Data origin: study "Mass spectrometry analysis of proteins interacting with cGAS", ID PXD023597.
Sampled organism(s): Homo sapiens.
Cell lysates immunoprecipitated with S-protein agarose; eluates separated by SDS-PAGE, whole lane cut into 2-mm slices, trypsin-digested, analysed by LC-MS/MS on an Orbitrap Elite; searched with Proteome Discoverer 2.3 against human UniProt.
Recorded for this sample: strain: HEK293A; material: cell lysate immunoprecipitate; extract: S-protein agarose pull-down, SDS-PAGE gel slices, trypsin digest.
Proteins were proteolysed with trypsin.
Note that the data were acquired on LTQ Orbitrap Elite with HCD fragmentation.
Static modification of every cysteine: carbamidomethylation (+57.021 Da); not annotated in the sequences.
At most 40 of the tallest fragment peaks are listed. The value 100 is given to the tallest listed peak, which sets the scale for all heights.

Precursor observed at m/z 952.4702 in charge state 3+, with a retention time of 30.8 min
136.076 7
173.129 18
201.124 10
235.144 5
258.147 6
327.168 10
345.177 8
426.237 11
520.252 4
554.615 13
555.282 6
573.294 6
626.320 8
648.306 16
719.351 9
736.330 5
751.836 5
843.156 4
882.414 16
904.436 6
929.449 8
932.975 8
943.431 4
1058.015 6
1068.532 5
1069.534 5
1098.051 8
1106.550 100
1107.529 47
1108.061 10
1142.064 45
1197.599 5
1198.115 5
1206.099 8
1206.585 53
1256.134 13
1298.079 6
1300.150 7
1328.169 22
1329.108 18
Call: SLGSVQ[Deamidated]APSYGARPVSSAASVYAGAGGSGSR (very likely, 90%)
Calculated mass: 2854.3846 Da; Precursor error: +1.5 ppm; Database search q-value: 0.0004; Order not fixed by the main ion series: S1-L2, S9-Y10, G11-A19, S20-V21, G24-A25, G26-R31
Assigned peaks: 136.076 (imm(Y)), 173.129 (a2+), 201.124 (b2+), 258.147 (b3+), 327.168 (b4-H2O+), 345.177 (b4+), 426.237 (b5-H2O+), 520.252 (y6+), 555.282 (b6-H2O+), 573.294 (b6+), 626.320 (b7-H2O+), 648.306 (y8+), 719.351 (y9+), 882.414 (y10+), 929.449 (b20-NH3++), 932.975 (y21++), 1058.015 (y23++), 1068.532 (y12+), 1069.534 (y12+ 13C), 1098.051 (y24-NH3++), 1106.550 (y24++), 1142.064 (y25++), 1197.599 (y26-H2O++), 1206.585 (y26++), 1256.134 (y27++), 1328.169 (y29++)